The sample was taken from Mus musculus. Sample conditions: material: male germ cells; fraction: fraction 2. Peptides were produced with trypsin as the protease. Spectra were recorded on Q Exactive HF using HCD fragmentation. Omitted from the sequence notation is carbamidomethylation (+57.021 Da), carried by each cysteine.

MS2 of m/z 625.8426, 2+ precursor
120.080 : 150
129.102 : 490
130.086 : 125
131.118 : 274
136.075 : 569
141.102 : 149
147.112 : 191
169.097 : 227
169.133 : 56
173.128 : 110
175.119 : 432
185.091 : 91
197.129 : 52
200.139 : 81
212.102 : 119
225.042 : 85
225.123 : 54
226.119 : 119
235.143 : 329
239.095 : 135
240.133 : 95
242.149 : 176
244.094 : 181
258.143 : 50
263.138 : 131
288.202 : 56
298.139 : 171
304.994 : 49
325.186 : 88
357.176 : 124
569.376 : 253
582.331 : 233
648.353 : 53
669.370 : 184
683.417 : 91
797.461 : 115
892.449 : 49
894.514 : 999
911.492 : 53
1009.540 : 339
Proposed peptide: LQDPNNPAIIR
Probability correct: 99%
Modifications: none | Molecular formula: C54H91N17O17 | Error: -5.8 ppm | Matched intensity: 36% | Cleavages seen: 7 of 10
Peak identities: {"y1": 175.119, "b2-NH3": 225.123, "b2": 242.149, "y2": 288.202, "b3": 357.176, "y5": 569.376, "y6": 683.417, "y7": 797.461, "y8": 894.514, "y9": 1009.540}